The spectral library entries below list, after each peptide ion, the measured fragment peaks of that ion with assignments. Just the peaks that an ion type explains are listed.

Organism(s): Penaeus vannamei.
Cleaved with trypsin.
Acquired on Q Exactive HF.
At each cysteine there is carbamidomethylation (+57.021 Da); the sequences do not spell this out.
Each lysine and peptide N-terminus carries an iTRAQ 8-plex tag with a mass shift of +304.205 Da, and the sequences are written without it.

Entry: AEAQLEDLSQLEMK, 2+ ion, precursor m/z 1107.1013
  305.2099=45 "intact tag"
  376.2478=88 "b1"
  451.3159=100 "y1"
  477.2968=13 "a2"
  505.2907=69 "b2"
  576.3277=51 "b3"
  582.3578=49 "y2"
  704.3868=72 "b4"
  711.4048=30 "y3"
  817.4724=33 "b5"
  824.4879=17 "y4"
  946.5165=33 "b6"
  1039.5870=18 "y6"
  1061.5402=67 "b7"
  1152.6638=17 "y7"
  1174.6274=27 "b8"
ID confidence: 99%

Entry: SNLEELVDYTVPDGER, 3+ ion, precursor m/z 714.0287
  102.0549=24 "immonium E"
  136.0754=88 "immonium Y"
  175.1186=53 "y1"
  361.1814=66 "y3"
  506.2821=25 "b2"
  573.2615=69 "y5"
  619.3680=27 "b3"
  672.3274=20 "y6"
  748.4144=35 "b4"
  773.3783=35 "y7"
  877.4542=100 "b5"
  936.4397=29 "y8"
  990.5438=39 "b6"
  1051.4636=30 "y9"
  1204.6473=17 "b8"
ID confidence: 99%

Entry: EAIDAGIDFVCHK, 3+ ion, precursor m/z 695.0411
  110.0715=39 "immonium H"
  133.0430=20 "immonium C(cam)"
  229.1186=11 "internal ID"
  286.1388=15 "internal GID"
  294.6905=42 "y2++"
  298.0972=11 "internal CH"
  305.2092=23 "intact tag"
  357.1765=11 "internal IDAG"
  366.1939=12 "y3-NH3++"
  374.7054=47 "y3++"
  424.2397=13 "y4++"
  434.2525=47 "b1"
  451.3154=100 "y1"
  497.7746=22 "y5++"
  505.2892=43 "b2"
  588.3759=59 "y2"
  618.3740=33 "b3"
  733.3994=53 "b4"
  748.4049=61 "y3"
  804.4397=27 "b5"
  847.4769=19 "y4"
  861.4586=76 "b6"
  974.5436=16 "b7"
  994.5409=10 "y5"
  1089.5699=86 "b8"
  1109.5725=20 "y6"
  1236.6411=20 "b9"
  1335.7024=10 "b10"
ID confidence: 99%

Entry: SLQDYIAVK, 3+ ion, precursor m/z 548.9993
  136.0755=100 "immonium Y"
  392.2424=16 "b1"
  451.3146=97 "y1"
  505.3264=15 "b2"
  621.4213=40 "y3"
  748.4113=75 "b4"
  911.4739=40 "b5"
ID confidence: 99%

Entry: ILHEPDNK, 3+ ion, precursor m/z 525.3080
  110.0714=100 "immonium H"
  334.7220=38 "b3++"
  386.2137=13 "y7+++"
  399.2442=17 "b4++"
  418.2948=48 "b1"
  451.3140=81 "y1"
  531.3788=57 "b2"
  565.3602=18 "y2"
  777.4452=38 "y4"
ID confidence: 99%